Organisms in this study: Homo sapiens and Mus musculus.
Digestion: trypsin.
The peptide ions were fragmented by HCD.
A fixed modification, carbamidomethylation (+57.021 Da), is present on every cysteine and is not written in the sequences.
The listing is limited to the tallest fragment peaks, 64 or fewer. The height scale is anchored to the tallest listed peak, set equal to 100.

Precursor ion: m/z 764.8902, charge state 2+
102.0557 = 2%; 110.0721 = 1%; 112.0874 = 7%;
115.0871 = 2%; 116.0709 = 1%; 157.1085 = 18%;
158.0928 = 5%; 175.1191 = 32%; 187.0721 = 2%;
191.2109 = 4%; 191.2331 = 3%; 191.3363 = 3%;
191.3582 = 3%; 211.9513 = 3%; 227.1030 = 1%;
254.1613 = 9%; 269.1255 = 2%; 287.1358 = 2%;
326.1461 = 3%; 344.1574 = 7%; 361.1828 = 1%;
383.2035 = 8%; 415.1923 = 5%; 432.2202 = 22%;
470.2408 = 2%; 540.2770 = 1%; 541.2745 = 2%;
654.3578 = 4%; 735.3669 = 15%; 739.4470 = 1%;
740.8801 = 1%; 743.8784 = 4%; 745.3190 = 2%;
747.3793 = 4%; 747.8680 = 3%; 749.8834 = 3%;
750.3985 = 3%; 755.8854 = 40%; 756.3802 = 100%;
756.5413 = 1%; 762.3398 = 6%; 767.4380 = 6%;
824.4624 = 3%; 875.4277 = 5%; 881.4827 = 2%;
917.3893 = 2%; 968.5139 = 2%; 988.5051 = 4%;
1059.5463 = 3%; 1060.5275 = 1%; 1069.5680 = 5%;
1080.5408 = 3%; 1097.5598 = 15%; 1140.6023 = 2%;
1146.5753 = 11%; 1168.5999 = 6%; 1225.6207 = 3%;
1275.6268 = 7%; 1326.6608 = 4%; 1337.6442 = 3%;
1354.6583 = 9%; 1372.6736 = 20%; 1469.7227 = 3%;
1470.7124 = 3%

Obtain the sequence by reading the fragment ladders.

The 2+ precursor at m/z 764.8902 corresponds to a neutral mass of 1527.766 Da.

y ladder, starting at 19.018 for water plus a proton, read from the C-terminus:
y1 175.1191: +156.1013 = R
y ion 361.1828: +186.0637 = a gap that may be W, or A + D, or E + G (this step gives no order)
y ion 432.2202: +71.0374 = A
y ion 762.3398: +330.1196 = a gap, left open
y ion 875.4277: +113.0879 = L/I
y ion 988.5051: +113.0774 = L/I
y ion 1059.5463: +71.0412 = A
y ion 1146.5753: +87.0290 = S
y ion 1275.6268: +129.0515 = E
y ion 1372.6736: +97.0468 = P
Last y ion to whole peptide (MH+): 156.10 = R

b series | from N-terminus | start H+ (1.007):
b2 254.1613: +253.1540 = a gap that may be P + R (this step gives no order)
b3 383.2035: +129.0422 = E
b4 470.2408: +87.0373 = S
b5 541.2745: +71.0337 = A
b6 654.3578: +113.0833 = L/I
b7 767.4380: +113.0802 = L/I
b8 824.4624: +57.0244 = G
b9 881.4827: +57.0203 = G
b10 968.5139: +87.0312 = S
b11 1097.5598: +129.0459 = E
b12 1168.5999: +71.0401 = A
b13 1225.6207: +57.0208 = G
b14 1354.6583: +129.0376 = E
Mass difference, last b ion to MH+ minus H2O: 156.10 = R

Assigned peptide RPESALLGGSEAGER, theoretical mass 1527.764 Da. The steps do not tell L from I, so the letters chosen there are not shown by the ladders.

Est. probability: 0.99
Fragment assignments: 175.1191 (y1), 361.1828 (y3), 432.2202 (y4), 762.3398 (y8), 875.4277 (y9), 988.5051 (y10), 1059.5463 (y11), 1146.5753 (y12), 1275.6268 (y13), 1372.6736 (y14), 254.1613 (b2), 383.2035 (b3), 470.2408 (b4), 541.2745 (b5), 654.3578 (b6), 767.4380 (b7), 824.4624 (b8), 881.4827 (b9), 968.5139 (b10), 1097.5598 (b11), 1168.5999 (b12), 1225.6207 (b13), 1354.6583 (b14), 157.1085 (y1-H2O), 158.0928 (y1-NH3), 287.1358 (y2-NH3), 344.1574 (y3-NH3), 415.1923 (y4-NH3), 745.3190 (y8-NH3), 1080.5408 (b11-NH3), 540.2770 (b11-H2O 2+), 1337.6442 (b14-NH3), 739.4470 (a7), 1069.5680 (a11), 1140.6023 (a12), 1326.6608 (a14), 755.8854 (parent-H2O 2+), 756.3802 (parent-NH3 2+), 187.0721 (internal GE), 227.1030 (internal PE), 102.0557 (imm. E), 112.0874 (imm. R-NH3)